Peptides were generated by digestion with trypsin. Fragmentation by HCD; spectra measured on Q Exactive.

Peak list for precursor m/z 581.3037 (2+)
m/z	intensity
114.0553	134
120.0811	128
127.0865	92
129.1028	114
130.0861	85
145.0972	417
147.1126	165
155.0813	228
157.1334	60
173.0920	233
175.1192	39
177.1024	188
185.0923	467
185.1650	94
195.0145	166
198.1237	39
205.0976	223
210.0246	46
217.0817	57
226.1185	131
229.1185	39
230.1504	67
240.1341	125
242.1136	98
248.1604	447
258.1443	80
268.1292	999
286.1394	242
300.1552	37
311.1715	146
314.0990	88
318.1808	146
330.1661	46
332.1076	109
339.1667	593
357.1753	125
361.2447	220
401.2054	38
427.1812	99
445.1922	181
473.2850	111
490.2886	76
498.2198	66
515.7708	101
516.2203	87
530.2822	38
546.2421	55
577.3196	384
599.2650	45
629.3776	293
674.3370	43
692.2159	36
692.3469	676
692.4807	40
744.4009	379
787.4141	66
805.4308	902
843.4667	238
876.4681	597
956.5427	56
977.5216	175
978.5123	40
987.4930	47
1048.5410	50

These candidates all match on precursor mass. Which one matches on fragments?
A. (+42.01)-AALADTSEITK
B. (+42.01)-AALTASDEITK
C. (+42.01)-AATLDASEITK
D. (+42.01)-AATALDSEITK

The peptide is (+42.01)-AATALDSEITK (D).

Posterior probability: 0.99
Assigned peaks: b3-H2O at 268.1292 | y7 at 805.4308 | y6 at 692.3469 | y8 at 876.4681 | b4-H2O at 339.1667 | b2 at 185.0923 | y2 at 248.1604 | internal AT-CO at 145.0972 | y5 at 577.3196 | b3 at 286.1394 | internal AT at 173.0920 | internal AT-H2O at 155.0813 | y3 at 361.2447 | internal LDSE at 445.1922 | y9 at 977.5216 | y1 at 147.1126 | b1 at 114.0553 | b4 at 357.1753 | y1-H2O at 129.1028 | internal DSE at 332.1076 | y10-H2O++ at 515.7708 | internal DSE-H2O at 314.0990 | y1-NH3 at 130.0861 | a3 at 258.1443 | y4 at 490.2886 | y2-H2O at 230.1504 | y7-H2O at 787.4141 | internal SE at 217.0817 | internal SEI at 330.1661 | y6-H2O at 674.3370 | internal LD at 229.1185 | internal TALD at 401.2054 | internal ALD at 300.1552